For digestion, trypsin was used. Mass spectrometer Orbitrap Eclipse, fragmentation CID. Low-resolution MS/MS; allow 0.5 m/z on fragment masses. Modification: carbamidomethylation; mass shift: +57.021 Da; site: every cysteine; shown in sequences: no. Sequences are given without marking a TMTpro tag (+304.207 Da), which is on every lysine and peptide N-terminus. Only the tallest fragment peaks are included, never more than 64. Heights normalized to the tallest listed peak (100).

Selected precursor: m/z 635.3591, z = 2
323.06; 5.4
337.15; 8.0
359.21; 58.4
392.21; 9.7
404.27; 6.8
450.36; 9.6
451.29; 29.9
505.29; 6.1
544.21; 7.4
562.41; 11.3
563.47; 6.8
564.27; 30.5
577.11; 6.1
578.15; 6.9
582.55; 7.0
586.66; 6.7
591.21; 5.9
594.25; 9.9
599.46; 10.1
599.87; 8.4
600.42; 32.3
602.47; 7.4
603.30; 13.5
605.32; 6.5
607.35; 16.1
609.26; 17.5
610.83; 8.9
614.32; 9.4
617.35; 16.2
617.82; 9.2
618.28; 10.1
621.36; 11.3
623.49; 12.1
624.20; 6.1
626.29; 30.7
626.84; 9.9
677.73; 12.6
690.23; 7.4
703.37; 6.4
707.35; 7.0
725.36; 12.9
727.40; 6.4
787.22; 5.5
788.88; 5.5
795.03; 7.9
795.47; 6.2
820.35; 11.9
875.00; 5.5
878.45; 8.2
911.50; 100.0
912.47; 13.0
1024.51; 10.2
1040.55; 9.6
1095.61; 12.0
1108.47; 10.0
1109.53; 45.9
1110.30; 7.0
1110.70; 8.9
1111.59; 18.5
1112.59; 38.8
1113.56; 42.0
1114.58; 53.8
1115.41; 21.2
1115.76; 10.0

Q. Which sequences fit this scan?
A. SLGYADLAR [confident]

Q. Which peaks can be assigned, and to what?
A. {"y3": 359.21, "b1": 392.21, "b2": 505.29, "b3-H2O": 544.21, "b3": 562.41, "precursor-H2O 2+": 626.29, "b4-H2O": 707.35, "b4": 725.36, "y8": 878.45, "b6": 911.50, "b6 M+1": 912.47, "b7": 1024.51, "b8": 1095.61}